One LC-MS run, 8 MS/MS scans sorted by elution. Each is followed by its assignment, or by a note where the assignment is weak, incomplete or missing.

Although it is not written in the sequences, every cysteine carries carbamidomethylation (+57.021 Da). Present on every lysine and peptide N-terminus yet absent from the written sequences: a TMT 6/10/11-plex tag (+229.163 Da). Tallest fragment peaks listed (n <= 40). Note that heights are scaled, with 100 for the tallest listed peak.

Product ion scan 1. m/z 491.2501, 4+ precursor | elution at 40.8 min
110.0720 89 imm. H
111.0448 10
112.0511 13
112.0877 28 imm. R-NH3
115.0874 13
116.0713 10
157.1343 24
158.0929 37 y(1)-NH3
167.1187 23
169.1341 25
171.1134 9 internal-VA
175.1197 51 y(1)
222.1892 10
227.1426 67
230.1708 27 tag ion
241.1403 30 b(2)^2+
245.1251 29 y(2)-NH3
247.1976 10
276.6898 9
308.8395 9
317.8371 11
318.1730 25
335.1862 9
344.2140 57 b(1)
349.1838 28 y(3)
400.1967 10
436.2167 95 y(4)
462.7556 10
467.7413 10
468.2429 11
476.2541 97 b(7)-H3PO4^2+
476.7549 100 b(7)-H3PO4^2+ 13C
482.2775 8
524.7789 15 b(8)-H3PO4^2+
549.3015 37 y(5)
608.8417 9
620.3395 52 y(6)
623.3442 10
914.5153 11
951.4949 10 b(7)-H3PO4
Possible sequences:
- NHSGSRT[+79.9663]PPVALSSSR [40%]
- NHS[+79.9663]GSRTPPVALSSSR [40%]
- NHSGS[+79.9663]RTPPVALSSSR [15%]
The site of the modification is ambiguous.
Taxon: Mus musculus

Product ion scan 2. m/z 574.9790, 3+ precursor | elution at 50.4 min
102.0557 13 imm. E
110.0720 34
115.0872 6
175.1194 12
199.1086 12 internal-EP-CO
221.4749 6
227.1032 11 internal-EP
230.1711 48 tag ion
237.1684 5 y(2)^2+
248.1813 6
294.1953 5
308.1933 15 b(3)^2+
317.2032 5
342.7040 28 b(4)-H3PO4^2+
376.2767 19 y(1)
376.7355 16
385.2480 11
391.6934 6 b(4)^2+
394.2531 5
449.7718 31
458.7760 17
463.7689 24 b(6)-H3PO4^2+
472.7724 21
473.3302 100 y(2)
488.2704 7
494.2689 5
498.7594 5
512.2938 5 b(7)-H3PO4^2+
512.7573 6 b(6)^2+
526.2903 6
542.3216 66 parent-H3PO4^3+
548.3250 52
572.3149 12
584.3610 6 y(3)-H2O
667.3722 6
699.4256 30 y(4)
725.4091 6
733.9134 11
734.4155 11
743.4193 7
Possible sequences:
- TQRS[+79.9663]LEPEPK [95%]
- T[+79.9663]QRSLEPEPK [5%]
The site of the modification is ambiguous.
Mods: phosphorylation on S4
Bond coverage: 5 of 9
Taxon: Mus musculus
Order not shown by the fragments: T1-R3, L5-E6, P7-E8

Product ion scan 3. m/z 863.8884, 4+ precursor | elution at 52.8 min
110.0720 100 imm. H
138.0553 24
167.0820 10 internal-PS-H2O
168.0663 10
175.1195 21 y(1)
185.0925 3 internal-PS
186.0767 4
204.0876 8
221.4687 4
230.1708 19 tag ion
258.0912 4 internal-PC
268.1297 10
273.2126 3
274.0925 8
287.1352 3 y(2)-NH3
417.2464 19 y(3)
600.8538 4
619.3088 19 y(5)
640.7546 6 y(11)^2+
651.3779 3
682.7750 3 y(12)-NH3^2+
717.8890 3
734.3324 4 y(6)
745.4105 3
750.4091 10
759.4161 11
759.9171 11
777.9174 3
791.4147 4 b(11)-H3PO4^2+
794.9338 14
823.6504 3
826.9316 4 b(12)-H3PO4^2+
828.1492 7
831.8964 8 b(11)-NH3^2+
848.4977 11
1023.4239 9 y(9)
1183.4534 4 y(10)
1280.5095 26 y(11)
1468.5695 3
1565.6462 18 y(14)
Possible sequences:
- M[+15.9949]KSSS[+79.9663]SVTTSEAHPSTPCSSDDSDLER [15%]
- M[+15.9949]KSSSS[+79.9663]VTTSEAHPSTPCSSDDSDLER [15%]
- M[+15.9949]KSS[+79.9663]SSVTTSEAHPSTPCSSDDSDLER [15%]
- M[+15.9949]KS[+79.9663]SSSVTTSEAHPSTPCSSDDSDLER [15%]
The site of the modification is ambiguous.

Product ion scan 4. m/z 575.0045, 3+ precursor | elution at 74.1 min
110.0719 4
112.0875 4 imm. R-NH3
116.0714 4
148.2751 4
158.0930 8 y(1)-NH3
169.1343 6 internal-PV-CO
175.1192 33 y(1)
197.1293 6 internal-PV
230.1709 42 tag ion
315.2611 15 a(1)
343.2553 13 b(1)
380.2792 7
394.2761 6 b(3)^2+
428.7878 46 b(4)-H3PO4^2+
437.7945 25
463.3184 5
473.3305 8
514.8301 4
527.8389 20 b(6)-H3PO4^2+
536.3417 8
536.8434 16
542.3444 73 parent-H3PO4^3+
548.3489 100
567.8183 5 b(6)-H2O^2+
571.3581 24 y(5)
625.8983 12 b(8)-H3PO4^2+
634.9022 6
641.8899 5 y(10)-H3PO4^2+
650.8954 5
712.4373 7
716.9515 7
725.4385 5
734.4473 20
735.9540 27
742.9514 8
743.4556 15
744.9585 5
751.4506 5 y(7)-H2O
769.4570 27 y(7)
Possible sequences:
- LSKS[+79.9663]PTPVLSR [95%]
Mods: phosphorylation on S4
Bond coverage: 5 of 10
Taxon: Mus musculus
Order not shown by the fragments: S2-K3, P5-T6, P7-S10

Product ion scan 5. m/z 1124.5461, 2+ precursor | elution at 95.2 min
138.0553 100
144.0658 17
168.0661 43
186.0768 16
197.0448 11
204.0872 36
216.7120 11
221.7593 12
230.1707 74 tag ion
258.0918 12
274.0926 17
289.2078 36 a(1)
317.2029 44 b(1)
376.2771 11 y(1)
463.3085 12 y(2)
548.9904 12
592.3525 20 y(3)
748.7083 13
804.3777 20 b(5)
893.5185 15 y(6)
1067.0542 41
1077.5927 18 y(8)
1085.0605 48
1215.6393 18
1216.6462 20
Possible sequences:
- SPCETISS[+79.9663]PSSTLESK [55%]
- SPCETIS[+79.9663]SPSSTLESK [35%]
The site of the modification is ambiguous.
Taxon: Mus musculus

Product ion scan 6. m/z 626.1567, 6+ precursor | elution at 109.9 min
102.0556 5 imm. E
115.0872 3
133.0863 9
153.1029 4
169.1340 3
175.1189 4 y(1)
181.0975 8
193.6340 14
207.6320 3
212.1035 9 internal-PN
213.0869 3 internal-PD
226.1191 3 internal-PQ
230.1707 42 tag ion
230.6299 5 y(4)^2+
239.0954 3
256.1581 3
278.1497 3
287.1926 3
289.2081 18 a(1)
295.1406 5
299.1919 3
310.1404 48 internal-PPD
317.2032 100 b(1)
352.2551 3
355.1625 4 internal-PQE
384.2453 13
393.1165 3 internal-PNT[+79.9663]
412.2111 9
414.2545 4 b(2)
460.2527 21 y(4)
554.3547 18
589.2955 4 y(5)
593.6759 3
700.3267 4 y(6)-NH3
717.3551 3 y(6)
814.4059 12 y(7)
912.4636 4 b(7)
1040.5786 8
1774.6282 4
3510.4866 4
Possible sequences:
- SPPDQSAVPNT[+79.9663]PPSTPVKLEEDLPQEPTSR [40%]
- SPPDQSAVPNTPPST[+79.9663]PVKLEEDLPQEPTSR [30%]
- SPPDQSAVPNTPPS[+79.9663]TPVKLEEDLPQEPTSR [10%]
The site of the modification is ambiguous.
Taxon: Mus musculus

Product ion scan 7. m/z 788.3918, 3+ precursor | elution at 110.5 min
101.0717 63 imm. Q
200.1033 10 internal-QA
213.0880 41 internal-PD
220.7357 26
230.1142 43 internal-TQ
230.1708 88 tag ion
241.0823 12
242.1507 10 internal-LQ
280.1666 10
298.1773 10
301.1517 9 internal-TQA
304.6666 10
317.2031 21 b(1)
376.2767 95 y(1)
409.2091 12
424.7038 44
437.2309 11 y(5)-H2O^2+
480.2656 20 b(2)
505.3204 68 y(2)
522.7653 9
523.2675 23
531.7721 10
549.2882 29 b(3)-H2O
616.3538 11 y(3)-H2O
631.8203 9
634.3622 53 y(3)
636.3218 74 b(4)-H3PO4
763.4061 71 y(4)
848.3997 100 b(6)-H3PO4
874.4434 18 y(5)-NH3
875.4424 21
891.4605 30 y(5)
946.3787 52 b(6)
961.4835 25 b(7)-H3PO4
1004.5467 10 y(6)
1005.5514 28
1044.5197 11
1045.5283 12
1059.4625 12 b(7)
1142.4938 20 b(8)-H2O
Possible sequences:
- SYSS[+79.9663]PDITQALQEEEK [55%]
- SYS[+79.9663]SPDITQALQEEEK [45%]
The site of the modification is ambiguous.
Taxon: Mus musculus

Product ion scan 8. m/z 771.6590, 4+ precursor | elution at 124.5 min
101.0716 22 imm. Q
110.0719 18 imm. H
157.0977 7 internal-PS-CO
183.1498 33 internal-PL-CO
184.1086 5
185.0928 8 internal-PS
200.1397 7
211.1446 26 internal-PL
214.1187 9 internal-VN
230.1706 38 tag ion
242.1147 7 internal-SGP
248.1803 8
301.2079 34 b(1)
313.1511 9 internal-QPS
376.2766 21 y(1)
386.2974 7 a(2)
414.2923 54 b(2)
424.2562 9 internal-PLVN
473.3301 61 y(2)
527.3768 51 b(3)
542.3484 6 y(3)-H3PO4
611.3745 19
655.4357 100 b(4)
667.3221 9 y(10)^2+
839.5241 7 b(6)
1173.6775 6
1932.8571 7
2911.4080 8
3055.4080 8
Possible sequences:
- ALIQPSQCSPLVNISGPLDHSS[+79.9663]PK [85%]
Mods: phosphorylation on S22
Bond coverage: 8 of 23
Taxon: Mus musculus
Order not shown by the fragments: P5-S6, Q7-I14, S15-S22

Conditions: Material from Mus musculus was analysed. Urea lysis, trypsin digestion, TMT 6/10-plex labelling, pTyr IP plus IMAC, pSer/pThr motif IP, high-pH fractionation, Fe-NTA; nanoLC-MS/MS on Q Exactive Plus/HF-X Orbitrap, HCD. The digestion used trypsin. The method of fragmentation was HCD.